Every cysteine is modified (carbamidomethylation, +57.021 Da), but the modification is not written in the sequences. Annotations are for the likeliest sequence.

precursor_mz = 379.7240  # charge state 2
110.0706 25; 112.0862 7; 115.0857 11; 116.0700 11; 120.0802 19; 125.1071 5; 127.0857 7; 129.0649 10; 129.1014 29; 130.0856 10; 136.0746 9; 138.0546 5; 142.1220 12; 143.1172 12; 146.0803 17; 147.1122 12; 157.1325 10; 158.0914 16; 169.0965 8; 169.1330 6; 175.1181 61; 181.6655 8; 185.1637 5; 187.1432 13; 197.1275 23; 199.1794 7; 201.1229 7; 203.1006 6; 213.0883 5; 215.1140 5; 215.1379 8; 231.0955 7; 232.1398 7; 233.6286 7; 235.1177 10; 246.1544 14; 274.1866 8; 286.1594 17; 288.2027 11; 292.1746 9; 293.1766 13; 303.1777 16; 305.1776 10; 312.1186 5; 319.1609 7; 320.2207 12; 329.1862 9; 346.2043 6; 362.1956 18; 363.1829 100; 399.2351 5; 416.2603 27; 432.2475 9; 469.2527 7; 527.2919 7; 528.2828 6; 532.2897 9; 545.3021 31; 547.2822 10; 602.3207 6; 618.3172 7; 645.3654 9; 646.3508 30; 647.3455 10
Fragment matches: y1-H2O+ 129.1014 | y1+ 147.1122 | y1-NH3+ 130.0856 | a2+ 157.1325 | y4+ 432.2475 | y7+ 645.3654 | y3+ 319.1609
Best match: LAAAIGDK
Reliability: 90%
Chemical formula: C33H59N9O11; Theoretical neutral mass: 757.4334 Da; Mass error: +0.1 ppm; Residues whose order the peaks leave open: G6-D7

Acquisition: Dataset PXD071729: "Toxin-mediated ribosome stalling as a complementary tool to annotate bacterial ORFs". Source species: Mycobacterium tuberculosis H37Rv. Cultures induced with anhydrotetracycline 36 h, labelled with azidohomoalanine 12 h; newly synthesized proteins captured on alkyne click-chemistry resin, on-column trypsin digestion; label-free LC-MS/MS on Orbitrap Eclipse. Proteins were proteolysed with trypsin. The data come from Orbitrap Eclipse.